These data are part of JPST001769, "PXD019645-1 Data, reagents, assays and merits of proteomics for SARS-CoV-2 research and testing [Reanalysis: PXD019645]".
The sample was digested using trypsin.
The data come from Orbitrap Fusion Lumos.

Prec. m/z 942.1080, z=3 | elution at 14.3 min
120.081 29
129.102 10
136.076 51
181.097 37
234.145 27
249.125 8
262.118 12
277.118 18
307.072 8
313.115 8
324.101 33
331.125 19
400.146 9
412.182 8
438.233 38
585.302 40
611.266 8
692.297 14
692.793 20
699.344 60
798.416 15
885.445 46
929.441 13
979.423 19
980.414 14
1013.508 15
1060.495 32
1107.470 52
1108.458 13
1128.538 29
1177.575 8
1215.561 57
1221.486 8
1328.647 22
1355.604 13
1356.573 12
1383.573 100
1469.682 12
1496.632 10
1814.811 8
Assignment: YC(+57.02)MGDRPVQFEILSDQSVNFGFSK 0.99
Calculated mass: 2823.2996 Da
Precursor error: +0.9 ppm
Backbone bonds with an ion: 14 of 23
Measured neutral mass: 2823.302 Da
Residues the ladder does not order: Y1-C2, M3-V8, F10-E11, G21-F22, S23-K24
Assigned peaks: 234.145 [y_2], 438.233 [y_4], 585.302 [y_5], 699.344 [y_6], 798.416 [y_7], 885.445 [y_8], 1013.508 [y_9], 1128.538 [y_10], 1215.561 [y_11], 1328.647 [y_12], 324.101 [b_2], 979.423 [b_8], 1107.470 [b_9], 1383.573 [b_11], 692.297 [b_11++], 129.102 [y_1-H2O], 249.125 [int FE-CO], 262.118 [int NF], 277.118 [int FE], 313.115 [int SDQ-H2O], 331.125 [int SDQ], 120.081 [Imm-F], 136.076 [Imm-Y], 692.793 [b_11++ iso1]